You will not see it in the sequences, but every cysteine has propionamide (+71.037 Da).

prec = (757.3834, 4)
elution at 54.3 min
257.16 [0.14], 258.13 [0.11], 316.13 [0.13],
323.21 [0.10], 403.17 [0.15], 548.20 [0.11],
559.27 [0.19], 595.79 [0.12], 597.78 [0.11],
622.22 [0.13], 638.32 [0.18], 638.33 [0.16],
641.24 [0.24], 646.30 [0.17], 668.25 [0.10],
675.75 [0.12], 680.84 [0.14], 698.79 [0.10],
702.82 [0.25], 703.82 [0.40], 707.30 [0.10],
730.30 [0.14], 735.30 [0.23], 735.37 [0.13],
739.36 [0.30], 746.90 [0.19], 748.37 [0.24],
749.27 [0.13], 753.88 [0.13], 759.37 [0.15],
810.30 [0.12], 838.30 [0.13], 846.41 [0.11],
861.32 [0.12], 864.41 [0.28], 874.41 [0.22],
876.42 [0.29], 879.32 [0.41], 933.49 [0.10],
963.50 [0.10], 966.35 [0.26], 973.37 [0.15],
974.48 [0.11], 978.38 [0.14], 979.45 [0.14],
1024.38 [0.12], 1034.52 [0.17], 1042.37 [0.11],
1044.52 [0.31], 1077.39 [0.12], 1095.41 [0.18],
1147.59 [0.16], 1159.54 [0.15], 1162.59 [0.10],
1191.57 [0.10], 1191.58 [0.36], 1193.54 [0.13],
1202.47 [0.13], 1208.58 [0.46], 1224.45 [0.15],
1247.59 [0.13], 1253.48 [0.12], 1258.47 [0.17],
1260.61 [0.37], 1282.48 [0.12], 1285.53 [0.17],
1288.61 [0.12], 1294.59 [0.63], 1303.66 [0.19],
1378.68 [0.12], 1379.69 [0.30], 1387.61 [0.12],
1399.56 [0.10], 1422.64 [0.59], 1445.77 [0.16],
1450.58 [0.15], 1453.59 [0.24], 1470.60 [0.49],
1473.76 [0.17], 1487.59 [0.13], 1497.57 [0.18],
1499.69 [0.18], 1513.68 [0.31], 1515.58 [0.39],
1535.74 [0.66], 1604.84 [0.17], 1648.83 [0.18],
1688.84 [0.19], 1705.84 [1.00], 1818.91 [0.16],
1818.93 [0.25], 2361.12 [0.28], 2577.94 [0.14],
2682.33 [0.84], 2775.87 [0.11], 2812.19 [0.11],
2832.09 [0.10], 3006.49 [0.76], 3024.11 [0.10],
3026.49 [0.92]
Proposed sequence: ESKPPKPADEEIGIIQTSTEHTFSEQK [probable]
Molecular formula: C131H208N34O48
Calculated mass: 3025.4880 Da
Matched intensity: 38%
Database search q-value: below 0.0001
Measured neutral mass: 3025.504 Da
Order not fixed by the main ion series: E1-K3, P4-E10, S18-E20, F23-K27
Peak annotations: y5 = 638.32 | y6 = 739.36 | y7 = 876.42 | y10 = 1193.54 | y11 = 1294.59 | y12 = 1422.64 | y13 = 1535.74 | y14 = 1648.83 | y15 = 1705.84 | y16 = 1818.93 | y17(2+) = 974.48 | y24 = 2682.33 | b11 = 1208.58 | b13 = 1378.68 | b15 = 1604.84 | y2-H2O = 257.16 | y12-H2O(2+) = 702.82 | y13-H2O(2+) = 759.37 | y15-NH3 = 1688.84 | b11-NH3 = 1191.57 | b11-H2O(2+) = 595.79 | b12-H2O = 1303.66 | b13-H2O(2+) = 680.84 | b14-H2O = 1473.76 | precursor = 3026.49 | KPP internal = 323.21

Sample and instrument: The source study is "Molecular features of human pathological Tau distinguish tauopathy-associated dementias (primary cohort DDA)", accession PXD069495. Organism(s): Homo sapiens. Conditions of this sample: material: cerebral cortex; clinical group: chronic traumatic encephalopathy; extract: sarkosyl-insoluble fraction. Digest: trypsin. Spectrometer: timsTOF Pro.